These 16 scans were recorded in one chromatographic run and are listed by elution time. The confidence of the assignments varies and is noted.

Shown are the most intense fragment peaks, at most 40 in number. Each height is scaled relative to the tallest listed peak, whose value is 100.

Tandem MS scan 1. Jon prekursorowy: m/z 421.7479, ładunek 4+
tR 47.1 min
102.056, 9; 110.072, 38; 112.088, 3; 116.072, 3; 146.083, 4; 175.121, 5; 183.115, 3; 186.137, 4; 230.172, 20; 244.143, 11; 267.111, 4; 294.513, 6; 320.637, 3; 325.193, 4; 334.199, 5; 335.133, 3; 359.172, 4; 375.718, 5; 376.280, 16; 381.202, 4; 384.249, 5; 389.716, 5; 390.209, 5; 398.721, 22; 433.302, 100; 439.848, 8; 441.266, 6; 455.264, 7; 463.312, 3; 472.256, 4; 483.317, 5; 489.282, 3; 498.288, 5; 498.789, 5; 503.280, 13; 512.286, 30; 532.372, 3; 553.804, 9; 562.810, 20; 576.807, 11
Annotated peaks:
376.280  y1 +K[TMT6plex]
433.302  y2 +G
532.372  y3 +V
334.199  b3^2 +[TMT6plex]-QRH[Oxidation]
398.721  b4^2 +E
455.264  b5^2 +I
512.286  b6^2 +N
576.807  b7^2 +E
325.193  b3-H2O^2
389.716  b4-H2O^2
390.209  b4-NH3^2
503.280  b6-H2O^2
102.056  imm. E
110.072  imm. H
112.088  imm. R-NH3
230.172  cleaved tag
Putative IDs:
#1 [TMT6plex]-QRH[Oxidation]EINEVGK[TMT6plex] - 70%

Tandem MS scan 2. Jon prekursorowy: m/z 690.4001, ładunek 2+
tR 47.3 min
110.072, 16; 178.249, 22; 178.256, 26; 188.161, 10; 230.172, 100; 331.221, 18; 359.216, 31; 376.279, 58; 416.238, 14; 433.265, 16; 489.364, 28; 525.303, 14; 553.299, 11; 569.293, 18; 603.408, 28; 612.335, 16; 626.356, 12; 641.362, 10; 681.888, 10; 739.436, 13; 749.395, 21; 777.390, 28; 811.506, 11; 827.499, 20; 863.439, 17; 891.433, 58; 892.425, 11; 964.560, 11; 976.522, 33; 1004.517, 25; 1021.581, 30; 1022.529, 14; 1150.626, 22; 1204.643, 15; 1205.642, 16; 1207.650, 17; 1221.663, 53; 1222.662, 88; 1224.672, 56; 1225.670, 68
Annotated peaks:
376.279  y1 +K[TMT6plex]
489.364  y2 +I
603.408  y3 +N
827.499  y5 +AH[Oxidation]
964.560  y6 +H
1021.581  y7 +G
359.216  b1 +[TMT6plex]-E
416.238  b2 +G
553.299  b3 +H
777.390  b5 +AH[Oxidation]
891.433  b6 +N
1004.517  b7 +I
739.436  y4-NH3
331.221  a1
525.303  a3
749.395  a5
863.439  a6
976.522  a7
681.888  prec-NH3^2
110.072  imm. H
230.172  cleaved tag
Putative IDs:
#1 [TMT6plex]-EGHAH[Oxidation]NIK[TMT6plex] - 55%
#2 [TMT6plex]-EGH[Oxidation]AHNIK[TMT6plex] - 20%
Positional isomers that this scan does not fully resolve.

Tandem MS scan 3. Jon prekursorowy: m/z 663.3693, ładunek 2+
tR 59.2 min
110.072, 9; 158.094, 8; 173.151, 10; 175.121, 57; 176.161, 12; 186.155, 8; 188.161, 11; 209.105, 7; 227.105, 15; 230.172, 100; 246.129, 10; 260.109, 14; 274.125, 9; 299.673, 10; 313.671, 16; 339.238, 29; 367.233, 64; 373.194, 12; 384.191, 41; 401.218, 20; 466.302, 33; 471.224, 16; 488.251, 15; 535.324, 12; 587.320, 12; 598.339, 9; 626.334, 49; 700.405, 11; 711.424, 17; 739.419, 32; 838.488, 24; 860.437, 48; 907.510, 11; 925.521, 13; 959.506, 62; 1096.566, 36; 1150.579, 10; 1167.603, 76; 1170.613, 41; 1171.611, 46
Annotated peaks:
175.121  y1 +R
401.218  y3 +PE
488.251  y4 +S
587.320  y5 +V
700.405  y6 +I
860.437  y7 +C[Carbamidomethyl]
959.506  y8 +V
367.233  b1 +[TMT6plex]-H
466.302  b2 +V
626.334  b3 +C[Carbamidomethyl]
739.419  b4 +I
838.488  b5 +V
925.521  b6 +S
158.094  y1-NH3
384.191  y3-NH3
471.224  y4-NH3
907.510  b6-H2O
339.238  a1
598.339  a3
711.424  a4
227.105  int PE
246.129  int C[Carbamidomethyl]I-CO
260.109  int VC[Carbamidomethyl]
274.125  int C[Carbamidomethyl]I
373.194  int VC[Carbamidomethyl]I
110.072  imm. H
230.172  cleaved tag
Putative IDs:
#1 [TMT6plex]-HVC[Carbamidomethyl]IVSPER - 99%
Mods: a TMT 6/10/11-plex tag on the N-terminus and carbamidomethylation on C3
Error: +8.7 ppm
Intensity explained: 71%
Residues the ladder does not order: P7-E8

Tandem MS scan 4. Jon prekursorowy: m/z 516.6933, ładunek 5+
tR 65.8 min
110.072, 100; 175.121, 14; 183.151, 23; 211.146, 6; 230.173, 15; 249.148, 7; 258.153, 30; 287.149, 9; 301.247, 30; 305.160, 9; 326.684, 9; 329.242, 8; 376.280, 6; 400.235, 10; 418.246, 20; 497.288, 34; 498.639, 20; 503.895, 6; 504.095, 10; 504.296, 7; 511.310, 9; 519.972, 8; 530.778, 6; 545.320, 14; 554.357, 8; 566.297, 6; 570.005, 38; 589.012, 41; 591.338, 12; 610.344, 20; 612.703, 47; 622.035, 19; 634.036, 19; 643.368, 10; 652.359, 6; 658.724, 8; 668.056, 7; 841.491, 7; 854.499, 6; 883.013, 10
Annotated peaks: none made
Putative IDs: unassigned

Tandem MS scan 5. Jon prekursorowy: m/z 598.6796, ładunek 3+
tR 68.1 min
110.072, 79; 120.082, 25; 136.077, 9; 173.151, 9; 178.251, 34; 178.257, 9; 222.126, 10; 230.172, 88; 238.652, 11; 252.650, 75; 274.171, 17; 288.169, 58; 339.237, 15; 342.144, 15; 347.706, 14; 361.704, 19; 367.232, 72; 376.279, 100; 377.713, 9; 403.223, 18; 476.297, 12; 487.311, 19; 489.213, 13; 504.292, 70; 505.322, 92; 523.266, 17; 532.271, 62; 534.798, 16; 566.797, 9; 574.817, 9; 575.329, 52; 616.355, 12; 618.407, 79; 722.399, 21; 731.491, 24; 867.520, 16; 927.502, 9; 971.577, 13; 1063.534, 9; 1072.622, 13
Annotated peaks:
376.279  y1 +K[TMT6plex]
505.322  y2 +E
618.407  y3 +L
731.491  y4 +I
971.577  y6 +SH[Oxidation]
1072.622  y7 +T
367.232  b1 +[TMT6plex]-H
504.292  b2 +H
252.650  b2^2
575.329  b3 +A
288.169  b3^2
722.399  b4 +F
361.704  b4^2
1063.534  b7 +TSH[Oxidation]
532.271  b7^2
487.311  y2-H2O
867.520  y5-NH3
403.223  b5-H2O^2
523.266  b7-H2O^2
339.237  a1
476.297  a2
342.144  int TSH[Oxidation]
489.213  int FTSH[Oxidation]
110.072  imm. H
120.082  imm. F
230.172  cleaved tag
Putative IDs:
#1 [TMT6plex]-HHAFTSH[Oxidation]ILEK[TMT6plex] - 75%

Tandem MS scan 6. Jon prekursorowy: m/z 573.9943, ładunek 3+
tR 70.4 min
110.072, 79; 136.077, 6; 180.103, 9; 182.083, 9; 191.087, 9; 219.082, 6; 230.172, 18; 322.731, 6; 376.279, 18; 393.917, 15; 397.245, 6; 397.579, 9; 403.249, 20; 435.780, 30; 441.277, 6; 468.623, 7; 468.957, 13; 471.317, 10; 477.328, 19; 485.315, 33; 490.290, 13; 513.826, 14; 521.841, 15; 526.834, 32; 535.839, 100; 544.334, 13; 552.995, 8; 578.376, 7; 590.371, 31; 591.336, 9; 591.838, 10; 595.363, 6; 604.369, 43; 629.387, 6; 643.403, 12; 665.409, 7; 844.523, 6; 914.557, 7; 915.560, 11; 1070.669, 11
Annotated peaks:
182.083  y1 +Y
322.731  b2^2 +[TMT6plex]-GK[TMT6plex]
435.780  b4^2 +PE
485.315  b5^2 +V
1070.669  b6 +T
535.839  b6^2
604.369  b7^2 +H
526.834  b6-H2O^2
595.363  b7-H2O^2
191.087  int M[Oxidation]A-CO
219.082  int M[Oxidation]A
110.072  imm. H
136.077  imm. Y
230.172  cleaved tag
Putative IDs:
#1 [TMT6plex]-GK[TMT6plex]PEVTHLM[Oxidation]AY - 98%
Mods: a TMT 6/10/11-plex tag on the N-terminus, a TMT 6/10/11-plex tag on K2 and oxidation on M9
Error: +10.4 ppm
Intensity explained: 56%
Residues the ladder does not order: G1-K2, P3-E4, L8-A10

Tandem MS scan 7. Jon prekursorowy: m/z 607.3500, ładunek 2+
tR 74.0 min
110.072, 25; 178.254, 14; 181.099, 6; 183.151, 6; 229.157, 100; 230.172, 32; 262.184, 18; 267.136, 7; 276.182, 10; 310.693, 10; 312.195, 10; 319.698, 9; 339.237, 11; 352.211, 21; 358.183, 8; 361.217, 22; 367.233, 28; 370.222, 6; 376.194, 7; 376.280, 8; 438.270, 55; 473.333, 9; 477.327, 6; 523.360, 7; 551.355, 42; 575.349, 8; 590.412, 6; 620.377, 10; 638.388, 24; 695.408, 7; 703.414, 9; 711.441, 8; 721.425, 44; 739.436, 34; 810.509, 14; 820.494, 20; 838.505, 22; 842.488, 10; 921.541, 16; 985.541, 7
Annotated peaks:
229.157  y2 +PL
376.194  y3 +M[Oxidation]
367.233  b1 +[TMT6plex]-H
438.270  b2 +A
551.355  b3 +I
638.388  b4 +S
319.698  b4^2
739.436  b5 +T
370.222  b5^2
838.505  b6 +V
985.541  b7 +M[Oxidation]
312.195  y3-CH4SO
358.183  y3-H2O
620.377  b4-H2O
310.693  b4-H2O^2
721.425  b5-H2O
361.217  b5-H2O^2
820.494  b6-H2O
921.541  b7-CH4SO
339.237  a1
523.360  a3
711.441  a5
810.509  a6
575.349  prec-CH4SO^2
110.072  imm. H
230.172  cleaved tag
Putative IDs:
#1 [TMT6plex]-HAISTVM[Oxidation]PL - 99%
Mods: a TMT 6/10/11-plex tag on the N-terminus and oxidation on M7
Error: +9.5 ppm
Intensity explained: 81%
Residues the ladder does not order: P8-L9

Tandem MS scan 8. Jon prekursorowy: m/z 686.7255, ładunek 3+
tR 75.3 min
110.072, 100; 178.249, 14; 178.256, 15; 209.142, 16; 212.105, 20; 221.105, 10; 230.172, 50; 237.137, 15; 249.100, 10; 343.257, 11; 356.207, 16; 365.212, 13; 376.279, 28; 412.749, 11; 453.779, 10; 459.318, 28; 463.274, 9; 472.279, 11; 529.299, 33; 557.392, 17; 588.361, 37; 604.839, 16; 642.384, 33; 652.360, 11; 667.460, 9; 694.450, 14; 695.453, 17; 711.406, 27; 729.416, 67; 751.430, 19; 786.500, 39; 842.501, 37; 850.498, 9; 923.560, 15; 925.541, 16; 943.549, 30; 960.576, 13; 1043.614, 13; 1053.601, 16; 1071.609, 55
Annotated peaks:
376.279  y1 +K[TMT6plex]
652.360  y3 +Q[Deamidated]M[Oxidation]
751.430  y4 +V
850.498  y5 +V
529.299  b3 +[TMT6plex]-ANN
642.384  b4 +L
729.416  b5 +S
842.501  b6 +I
943.549  b7 +T
1071.609  b8 +Q
604.839  b9^2 +H
459.318  y2-CH4SO
588.361  y3-CH4SO
786.500  y5-CH4SO
923.560  y6-CH4SO
711.406  b5-H2O
925.541  b7-H2O
1053.601  b8-H2O
1043.614  a8
209.142  int HV-CO
237.137  int HV
110.072  imm. H
230.172  cleaved tag
Putative IDs:
#1 [TMT6plex]-ANNLSITQHVVQ[Deamidated]M[Oxidation]K[TMT6plex] - 99%
Mods: a TMT 6/10/11-plex tag on the N-terminus, deamidation on Q12, oxidation on M13 and a TMT 6/10/11-plex tag on K14
Error: +9.8 ppm
Intensity explained: 76%
Residues the ladder does not order: A1-N3, Q12-M13

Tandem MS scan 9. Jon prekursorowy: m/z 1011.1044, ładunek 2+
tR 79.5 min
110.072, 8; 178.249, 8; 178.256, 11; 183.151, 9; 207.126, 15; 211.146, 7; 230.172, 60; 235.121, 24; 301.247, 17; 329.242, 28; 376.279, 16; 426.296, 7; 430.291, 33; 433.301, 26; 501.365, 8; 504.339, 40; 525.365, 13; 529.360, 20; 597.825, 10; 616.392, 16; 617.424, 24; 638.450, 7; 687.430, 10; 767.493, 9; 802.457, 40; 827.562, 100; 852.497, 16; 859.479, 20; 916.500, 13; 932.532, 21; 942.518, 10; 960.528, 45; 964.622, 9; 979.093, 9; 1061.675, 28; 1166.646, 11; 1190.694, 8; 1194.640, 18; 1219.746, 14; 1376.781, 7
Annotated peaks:
376.279  y1 +K[TMT6plex]
433.301  y2 +G
504.339  y3 +A
617.424  y4 +I
827.562  y6 +PI
964.622  y7 +H
1061.675  y8 +P
1219.746  y10 +GT
329.242  b1 +[TMT6plex]-V
430.291  b2 +T
529.360  b3 +V
616.392  b4 +S
687.430  b5 +A
802.457  b6 +D
859.479  b7 +G
960.528  b8 +T
1194.640  b10 +PH
597.825  b10^2
942.518  b8-H2O
301.247  a1
501.365  a3
932.532  a8
1166.646  a10
183.151  int PI-CO
207.126  int PH-CO
211.146  int PI
235.121  int PH
110.072  imm. H
230.172  cleaved tag
Putative IDs:
#1 [TMT6plex]-VTVSADGTPHPIIAGK[TMT6plex] - 99%
Mods: a TMT 6/10/11-plex tag on the N-terminus and a TMT 6/10/11-plex tag on K16
Error: +10.9 ppm
Intensity explained: 86%
Residues the ladder does not order: P11-I12

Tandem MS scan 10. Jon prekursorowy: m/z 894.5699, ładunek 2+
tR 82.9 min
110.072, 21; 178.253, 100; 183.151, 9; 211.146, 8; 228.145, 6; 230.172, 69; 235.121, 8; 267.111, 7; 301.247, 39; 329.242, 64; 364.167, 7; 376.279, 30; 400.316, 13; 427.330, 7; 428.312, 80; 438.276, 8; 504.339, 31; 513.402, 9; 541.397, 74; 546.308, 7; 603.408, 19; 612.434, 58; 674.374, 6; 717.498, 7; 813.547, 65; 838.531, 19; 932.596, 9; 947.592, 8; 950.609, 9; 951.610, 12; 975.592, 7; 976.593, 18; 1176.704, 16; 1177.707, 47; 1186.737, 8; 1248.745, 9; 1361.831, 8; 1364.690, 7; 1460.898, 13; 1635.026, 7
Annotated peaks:
376.279  y1 +K[TMT6plex]
504.339  y2 +Q
603.408  y3 +V
813.547  y5 +PL
950.609  y6 +H
1176.704  y8 +PE
329.242  b1 +[TMT6plex]-V
428.312  b2 +V
541.397  b3 +L
612.434  b4 +A
838.531  b6 +PE
975.592  b7 +H
301.247  a1
400.316  a2
513.402  a3
947.592  a7
183.151  int PL-CO
211.146  int PL
235.121  int HP
267.111  int EH
364.167  int PEH
438.276  int PLVQ
110.072  imm. H
230.172  cleaved tag
Putative IDs:
#1 [TMT6plex]-VVLAPEHPLVQK[TMT6plex] - 99%
Mods: a TMT 6/10/11-plex tag on the N-terminus and a TMT 6/10/11-plex tag on K12
Error: +9.9 ppm
Intensity explained: 71%
Residues the ladder does not order: P5-E6, P8-L9

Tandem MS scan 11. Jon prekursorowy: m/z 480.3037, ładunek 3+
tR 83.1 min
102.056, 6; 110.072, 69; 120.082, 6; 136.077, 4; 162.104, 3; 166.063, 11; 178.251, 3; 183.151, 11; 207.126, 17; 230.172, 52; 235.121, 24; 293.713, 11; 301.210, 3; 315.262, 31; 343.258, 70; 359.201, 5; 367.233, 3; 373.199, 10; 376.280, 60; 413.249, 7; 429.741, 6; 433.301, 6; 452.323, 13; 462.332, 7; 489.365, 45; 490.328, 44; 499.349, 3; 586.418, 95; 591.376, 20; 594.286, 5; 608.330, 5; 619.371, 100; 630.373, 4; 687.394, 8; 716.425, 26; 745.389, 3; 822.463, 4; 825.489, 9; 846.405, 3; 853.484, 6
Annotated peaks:
376.280  y1 +K[TMT6plex]
489.365  y2 +L
586.418  y3 +P
293.713  y3^2
343.258  b1 +[TMT6plex]-L
490.328  b2 +F
619.371  b3 +E
716.425  b4 +P
853.484  b5 +H
315.262  a1
462.332  a2
591.376  a3
825.489  a5
207.126  int PH-CO
235.121  int PH
102.056  imm. E
110.072  imm. H
120.082  imm. F
230.172  cleaved tag
Putative IDs:
#1 [TMT6plex]-LFEPHPLK[TMT6plex] - 99%
Mods: a TMT 6/10/11-plex tag on the N-terminus and a TMT 6/10/11-plex tag on K8
Error: +9.9 ppm
Intensity explained: 85%
Residues the ladder does not order: none

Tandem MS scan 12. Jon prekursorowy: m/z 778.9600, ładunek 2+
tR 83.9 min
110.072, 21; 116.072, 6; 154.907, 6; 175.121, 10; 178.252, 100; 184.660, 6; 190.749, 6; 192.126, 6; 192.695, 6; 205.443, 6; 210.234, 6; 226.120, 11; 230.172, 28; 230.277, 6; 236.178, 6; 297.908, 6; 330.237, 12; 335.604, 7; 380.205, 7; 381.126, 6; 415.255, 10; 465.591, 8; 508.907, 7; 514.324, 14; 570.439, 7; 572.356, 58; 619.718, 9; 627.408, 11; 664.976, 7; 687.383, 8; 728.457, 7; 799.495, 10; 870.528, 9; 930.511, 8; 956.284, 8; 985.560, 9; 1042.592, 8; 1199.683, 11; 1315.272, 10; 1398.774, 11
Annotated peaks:
175.121  y1 +R
572.356  y5
687.383  y6 +N[Deamidated]
930.511  y9 +TAA
1199.683  y12 +GVI
415.255  b2 +[TMT6plex]-QG
514.324  b3 +V
627.408  b4 +I
728.457  b5 +T
799.495  b6 +A
870.528  b7 +A
985.560  b8 +N[Deamidated]
1042.592  b9 +G
330.237  a1
230.172  cleaved tag
Putative IDs:
#1 [TMT6plex]-QGVITAAN[Deamidated]GLNLR - 99%
Mods: a TMT 6/10/11-plex tag on the N-terminus and deamidation on N8
Error: +10.9 ppm
Intensity explained: 43%
Residues the ladder does not order: L10-L12

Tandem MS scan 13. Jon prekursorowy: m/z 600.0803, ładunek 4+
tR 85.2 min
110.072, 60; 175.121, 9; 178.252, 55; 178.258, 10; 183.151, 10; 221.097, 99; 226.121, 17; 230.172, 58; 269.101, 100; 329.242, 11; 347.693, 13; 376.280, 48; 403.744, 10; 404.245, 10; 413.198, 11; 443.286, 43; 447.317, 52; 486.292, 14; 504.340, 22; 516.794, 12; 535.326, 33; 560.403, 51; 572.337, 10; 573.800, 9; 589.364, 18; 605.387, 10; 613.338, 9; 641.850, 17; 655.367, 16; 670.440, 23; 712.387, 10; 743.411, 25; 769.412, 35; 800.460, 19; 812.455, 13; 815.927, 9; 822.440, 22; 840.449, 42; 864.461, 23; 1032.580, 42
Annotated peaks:
376.280  y1 +K[TMT6plex]
447.317  y2 +A
504.340  y3 +G
605.387  y4 +T
822.440  y6 +GC[Carbamidomethyl]
1032.580  y8 +PL
516.794  y8^2
329.242  b1 +[TMT6plex]-V
443.286  b2 +N
655.367  b4 +PN[Deamidated]
712.387  b5 +G
769.412  b6 +G
840.449  b7 +A
812.455  a7
413.198  int AFGH
110.072  imm. H
230.172  cleaved tag
Putative IDs:
#1 [TMT6plex]-VNPN[Deamidated]GGAIAFGHPLGC[Carbamidomethyl]TGAK[TMT6plex] - 98%
Mods: a TMT 6/10/11-plex tag on the N-terminus, deamidation on N4, carbamidomethylation on C16 and a TMT 6/10/11-plex tag on K20
Error: +10.2 ppm
Intensity explained: 46%
Residues the ladder does not order: P3-N4, I8-H12, P13-L14, G15-C16

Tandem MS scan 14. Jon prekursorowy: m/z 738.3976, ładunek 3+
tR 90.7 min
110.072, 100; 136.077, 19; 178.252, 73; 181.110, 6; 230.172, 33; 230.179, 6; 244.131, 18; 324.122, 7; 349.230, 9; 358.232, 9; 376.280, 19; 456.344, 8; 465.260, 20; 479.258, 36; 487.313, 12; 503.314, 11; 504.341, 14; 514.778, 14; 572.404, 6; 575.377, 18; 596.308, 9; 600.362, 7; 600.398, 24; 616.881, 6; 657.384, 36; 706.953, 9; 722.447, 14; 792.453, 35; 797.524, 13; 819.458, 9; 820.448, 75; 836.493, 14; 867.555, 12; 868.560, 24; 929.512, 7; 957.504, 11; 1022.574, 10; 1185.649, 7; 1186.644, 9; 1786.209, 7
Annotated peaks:
376.280  y1 +K[TMT6plex]
504.341  y2 +Q
575.377  y3 +A
722.447  y4 +F
836.493  y5 +N
1022.574  y6 +W
358.232  b1 +[TMT6plex]-Q
600.362  b3 +LE
657.384  b4 +G
820.448  b5 +Y
957.504  b6 +H
479.258  b6^2
514.778  b7^2 +A
596.308  b8^2 +Y
487.313  y2-NH3
819.458  y5-NH3
792.453  a5
929.512  a6
110.072  imm. H
136.077  imm. Y
230.172  cleaved tag
Putative IDs:
#1 [TMT6plex]-QLEGYHAYWNFAQK[TMT6plex] - 99%
Mods: a TMT 6/10/11-plex tag on the N-terminus and a TMT 6/10/11-plex tag on K14
Error: +10.8 ppm
Intensity explained: 64%
Residues the ladder does not order: L2-E3

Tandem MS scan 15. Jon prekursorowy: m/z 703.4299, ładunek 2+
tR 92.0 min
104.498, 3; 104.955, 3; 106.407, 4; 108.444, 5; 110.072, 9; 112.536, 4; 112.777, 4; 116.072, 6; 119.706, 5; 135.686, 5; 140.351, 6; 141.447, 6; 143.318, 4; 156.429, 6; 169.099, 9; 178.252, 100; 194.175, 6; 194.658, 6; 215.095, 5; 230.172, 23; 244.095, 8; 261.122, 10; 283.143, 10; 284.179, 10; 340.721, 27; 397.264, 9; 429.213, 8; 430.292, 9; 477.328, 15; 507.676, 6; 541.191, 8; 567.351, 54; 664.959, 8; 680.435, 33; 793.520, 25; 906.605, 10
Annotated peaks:
261.122  y2 +NQ
429.213  y4 +PA
430.292  b2 +[TMT6plex]-LS
567.351  b3 +H
680.435  b4 +I
793.520  b5 +L
397.264  b5^2
906.605  b6 +L
244.095  y2-NH3
283.143  int PAN
110.072  imm. H
230.172  cleaved tag
Putative IDs:
#1 [TMT6plex]-LSHILLAPANQ - 99%
Mods: a TMT 6/10/11-plex tag on the N-terminus
Error: +11.4 ppm
Intensity explained: 44%
Residues the ladder does not order: L1-S2, P8-A9, N10-Q11

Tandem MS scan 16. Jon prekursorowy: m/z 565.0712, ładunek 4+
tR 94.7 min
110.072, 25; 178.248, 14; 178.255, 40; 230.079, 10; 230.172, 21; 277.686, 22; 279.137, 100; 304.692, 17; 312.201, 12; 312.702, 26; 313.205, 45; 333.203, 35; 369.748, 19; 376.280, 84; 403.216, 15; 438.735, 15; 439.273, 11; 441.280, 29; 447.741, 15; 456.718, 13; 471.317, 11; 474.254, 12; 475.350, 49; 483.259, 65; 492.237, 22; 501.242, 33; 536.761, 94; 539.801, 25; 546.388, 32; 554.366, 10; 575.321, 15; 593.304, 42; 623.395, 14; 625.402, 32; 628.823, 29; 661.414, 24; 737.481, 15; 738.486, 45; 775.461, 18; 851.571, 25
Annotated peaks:
376.280  y1 +K[TMT6plex]
475.350  y2 +V
546.388  y3 +A
661.414  y4 +D
775.461  y5 +N
501.242  b8^2
536.761  b9^2 +A
593.304  b10^2 +L
628.823  b11^2 +A
456.718  b7-H2O^2
492.237  b8-H2O^2
110.072  imm. H
230.172  cleaved tag
Putative IDs:
#1 [TMT6plex]-C[Carbamidomethyl]GAH[Oxidation]GTTAALALLNDAVK[TMT6plex] - 65%

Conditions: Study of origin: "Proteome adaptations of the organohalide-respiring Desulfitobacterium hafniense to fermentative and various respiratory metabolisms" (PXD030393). Species sampled: Desulfitobacterium hafniense DCB-2. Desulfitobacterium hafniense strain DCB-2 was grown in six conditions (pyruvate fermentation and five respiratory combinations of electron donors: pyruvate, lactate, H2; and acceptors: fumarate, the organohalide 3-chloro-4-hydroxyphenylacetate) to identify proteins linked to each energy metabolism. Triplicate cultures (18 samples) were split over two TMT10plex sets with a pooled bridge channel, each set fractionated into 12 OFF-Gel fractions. Recorded for this sample: strain: DCB-2; material: cells; extract: OFF-Gel peptide fraction; fraction: 09. The proteins had been digested by trypsin. Run on Orbitrap Fusion Lumos, fragmented with HCD.